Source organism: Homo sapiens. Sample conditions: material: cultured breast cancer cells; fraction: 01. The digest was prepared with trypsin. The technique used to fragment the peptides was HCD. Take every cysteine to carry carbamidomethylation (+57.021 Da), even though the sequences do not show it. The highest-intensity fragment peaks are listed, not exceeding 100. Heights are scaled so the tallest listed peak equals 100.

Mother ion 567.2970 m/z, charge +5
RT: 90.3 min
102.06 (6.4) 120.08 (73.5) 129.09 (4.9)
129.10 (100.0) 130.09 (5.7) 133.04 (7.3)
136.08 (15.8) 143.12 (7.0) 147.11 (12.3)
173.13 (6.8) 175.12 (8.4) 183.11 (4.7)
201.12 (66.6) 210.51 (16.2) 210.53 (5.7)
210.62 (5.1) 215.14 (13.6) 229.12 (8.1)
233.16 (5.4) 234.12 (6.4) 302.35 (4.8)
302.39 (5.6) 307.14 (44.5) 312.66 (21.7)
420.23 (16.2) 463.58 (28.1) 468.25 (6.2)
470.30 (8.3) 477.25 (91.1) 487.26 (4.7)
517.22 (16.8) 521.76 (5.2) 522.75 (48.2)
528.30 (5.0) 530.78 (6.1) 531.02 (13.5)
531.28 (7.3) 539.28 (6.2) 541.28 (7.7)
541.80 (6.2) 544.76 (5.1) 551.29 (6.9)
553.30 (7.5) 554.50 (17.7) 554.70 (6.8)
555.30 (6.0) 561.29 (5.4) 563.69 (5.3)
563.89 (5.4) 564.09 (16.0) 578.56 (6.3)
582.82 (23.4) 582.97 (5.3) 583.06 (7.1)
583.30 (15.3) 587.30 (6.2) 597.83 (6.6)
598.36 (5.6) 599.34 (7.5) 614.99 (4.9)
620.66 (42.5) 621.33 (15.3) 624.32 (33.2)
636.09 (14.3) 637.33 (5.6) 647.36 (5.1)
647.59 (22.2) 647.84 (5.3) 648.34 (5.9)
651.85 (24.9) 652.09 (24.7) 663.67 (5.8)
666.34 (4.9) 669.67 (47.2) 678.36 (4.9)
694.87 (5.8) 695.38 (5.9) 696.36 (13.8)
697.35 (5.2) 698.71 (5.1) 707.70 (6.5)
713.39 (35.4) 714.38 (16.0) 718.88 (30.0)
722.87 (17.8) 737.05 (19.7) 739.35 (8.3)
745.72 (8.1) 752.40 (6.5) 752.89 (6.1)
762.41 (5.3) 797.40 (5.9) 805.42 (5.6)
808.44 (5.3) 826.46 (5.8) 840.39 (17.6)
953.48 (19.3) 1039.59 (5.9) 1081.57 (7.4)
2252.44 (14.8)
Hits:
1. DIKLENLM[Oxidation]LDKDGHIKITDFGLCK (confidence 50%)
2. DLKLENLM[Oxidation]LDKDGHIKITDFGLCK (confidence 50%)
I/L variants: identical fragment masses.
Measured neutral mass: 2831.449 Da
Annotated peaks for the leading candidate:
imm E	102.06
imm F	120.08
y1-H2O	129.10
y1-NH3	130.09
imm C(cam)	133.04
y1	147.11
a2	201.12
y3 2+	210.62
IT internal	215.14
b2	229.12
y2	307.14
y5 2+	312.66
y3	420.23
y12 3+	463.58
y8-H2O 2+	468.25
b4	470.30
y4	477.25
b8 2+	487.26
y9 2+	541.28
precursor-CH4SO 5+	554.50
precursor-CH4SO 5+ M+1	554.70
precursor-H2O 5+	563.69
precursor-NH3 5+	563.89
precursor-NH3 5+ M+1	564.09
y15 3+	582.97
y10 2+	597.83
b5	599.34
y16 3+	620.66
y5	624.32
y17 3+	669.67
y12 2+	694.87
b6-H2O	695.38
b6-NH3	696.36
b18 3+	698.71
b6	713.39
b12 2+	722.87
b19 3+	737.05
y6	739.35
y13 2+	752.40
b7	826.46
y7	840.39
y8	953.48
y9	1081.57